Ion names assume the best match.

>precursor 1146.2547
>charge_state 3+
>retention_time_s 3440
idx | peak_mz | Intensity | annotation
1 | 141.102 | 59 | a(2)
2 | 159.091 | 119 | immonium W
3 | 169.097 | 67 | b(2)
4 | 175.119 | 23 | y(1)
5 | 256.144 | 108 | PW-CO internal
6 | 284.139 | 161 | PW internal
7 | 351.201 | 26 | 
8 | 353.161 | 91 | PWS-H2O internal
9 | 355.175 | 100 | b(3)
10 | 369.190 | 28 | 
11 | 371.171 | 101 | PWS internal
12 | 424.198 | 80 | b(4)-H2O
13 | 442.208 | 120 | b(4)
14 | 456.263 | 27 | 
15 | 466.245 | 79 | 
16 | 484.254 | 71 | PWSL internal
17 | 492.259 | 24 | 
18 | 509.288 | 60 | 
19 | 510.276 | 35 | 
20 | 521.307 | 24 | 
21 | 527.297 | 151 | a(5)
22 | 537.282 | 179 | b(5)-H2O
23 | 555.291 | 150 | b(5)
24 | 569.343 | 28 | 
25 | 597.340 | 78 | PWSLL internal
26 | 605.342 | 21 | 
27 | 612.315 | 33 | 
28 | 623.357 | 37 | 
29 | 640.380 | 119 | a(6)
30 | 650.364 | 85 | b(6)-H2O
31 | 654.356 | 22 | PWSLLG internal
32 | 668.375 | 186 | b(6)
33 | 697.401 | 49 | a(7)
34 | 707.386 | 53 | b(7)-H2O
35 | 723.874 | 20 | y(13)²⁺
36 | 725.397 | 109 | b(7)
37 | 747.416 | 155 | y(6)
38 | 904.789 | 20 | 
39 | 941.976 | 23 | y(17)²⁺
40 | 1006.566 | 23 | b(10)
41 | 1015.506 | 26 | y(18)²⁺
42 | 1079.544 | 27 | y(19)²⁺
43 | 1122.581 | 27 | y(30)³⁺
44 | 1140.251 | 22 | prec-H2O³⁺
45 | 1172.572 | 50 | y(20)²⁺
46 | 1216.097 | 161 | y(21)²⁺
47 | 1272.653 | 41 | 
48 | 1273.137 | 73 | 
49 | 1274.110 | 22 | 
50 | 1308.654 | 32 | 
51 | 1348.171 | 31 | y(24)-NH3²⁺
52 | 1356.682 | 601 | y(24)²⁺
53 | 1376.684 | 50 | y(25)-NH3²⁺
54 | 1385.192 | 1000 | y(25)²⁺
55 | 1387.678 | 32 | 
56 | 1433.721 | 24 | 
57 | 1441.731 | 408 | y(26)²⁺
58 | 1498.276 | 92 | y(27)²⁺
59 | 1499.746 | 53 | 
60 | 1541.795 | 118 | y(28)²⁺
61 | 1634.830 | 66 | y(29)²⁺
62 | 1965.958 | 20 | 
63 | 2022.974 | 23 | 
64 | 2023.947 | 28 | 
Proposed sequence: APWSLLGPALSWQFSSYVGRGLNSDQLSMLR, 99%
Intensity explained: 87%
Protein match: Signal transducer and activator of transcription 2 (STAT2, P52630)
Residues: 491-521
Observed mass: 3435.742 Da

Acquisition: The sample under study is from Homo sapiens. Digestion was done with trypsin. Frag. method: HCD.